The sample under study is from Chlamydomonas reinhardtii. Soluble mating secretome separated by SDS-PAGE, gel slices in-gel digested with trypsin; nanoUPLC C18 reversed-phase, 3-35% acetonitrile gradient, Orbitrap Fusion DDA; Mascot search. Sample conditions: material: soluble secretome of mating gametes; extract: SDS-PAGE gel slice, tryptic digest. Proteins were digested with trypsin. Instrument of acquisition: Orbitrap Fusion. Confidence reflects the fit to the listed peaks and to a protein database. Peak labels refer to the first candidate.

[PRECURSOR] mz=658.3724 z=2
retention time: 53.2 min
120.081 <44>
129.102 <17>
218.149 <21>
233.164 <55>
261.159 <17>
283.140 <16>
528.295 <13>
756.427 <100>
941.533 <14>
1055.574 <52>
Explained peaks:
218.15	y2
756.43	y7
941.53	y9
1055.57	y10
528.30	y10(2+)
261.16	b2
129.10	y1-18
233.16	a2
120.08	Imm-F
Sequence: FINGKPQAIEAK
Assignment confidence: 0.90
Modified residues: none | Elemental formula: C60H98N16O17 | Calculated monoisotopic mass: 1314.7296 Da | Bond coverage: 4 of 11 | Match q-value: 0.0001 | From protein: Photosystem II reaction center Psb28 protein (CHLRE_10g440450v5, A8III5) | Species: Chlamydomonas reinhardtii